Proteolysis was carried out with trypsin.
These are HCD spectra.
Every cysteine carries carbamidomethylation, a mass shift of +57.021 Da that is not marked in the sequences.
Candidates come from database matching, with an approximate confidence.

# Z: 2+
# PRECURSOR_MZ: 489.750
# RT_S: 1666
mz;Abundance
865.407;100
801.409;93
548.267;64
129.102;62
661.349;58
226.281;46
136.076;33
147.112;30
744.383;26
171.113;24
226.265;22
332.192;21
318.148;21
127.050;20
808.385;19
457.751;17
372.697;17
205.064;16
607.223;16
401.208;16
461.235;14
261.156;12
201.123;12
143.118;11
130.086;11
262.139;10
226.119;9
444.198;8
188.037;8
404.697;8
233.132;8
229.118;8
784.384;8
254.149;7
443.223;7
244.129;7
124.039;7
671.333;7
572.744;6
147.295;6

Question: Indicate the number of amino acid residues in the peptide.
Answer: Residue count: 9.

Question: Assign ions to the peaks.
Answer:
147.112  y1 +K
332.192  y3 +GQ
461.235  y4 +E
548.267  y5 +S
661.349  y6 +L
808.385  y7 +M[Oxidation]
404.697  y7 2+
865.407  y8 +G
171.113  b2 +IG
318.148  b3 +M[Oxidation]
129.102  y1-H2O
130.086  y1-NH3
443.223  y4-H2O
744.383  y7-CH4SO
372.697  y7-CH4SO 2+
801.409  y8-CH4SO
254.149  b3-CH4SO
143.118  a2
457.751  precursor-CH4SO 2+
201.123  internal-LS
205.064  internal-GM[Oxidation]

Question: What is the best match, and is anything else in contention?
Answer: IGM[Oxidation]LSEGQK, probability 0.99

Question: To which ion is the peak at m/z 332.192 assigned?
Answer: m/z 332.192, ion y3, the last 3 residues (GQK), charge 1+.

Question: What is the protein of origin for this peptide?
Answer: ABC transporter domain-containing protein (CHLRE_11g467781v5, A0A2K3D802, Chlamydomonas reinhardtii), residues 501 to 509.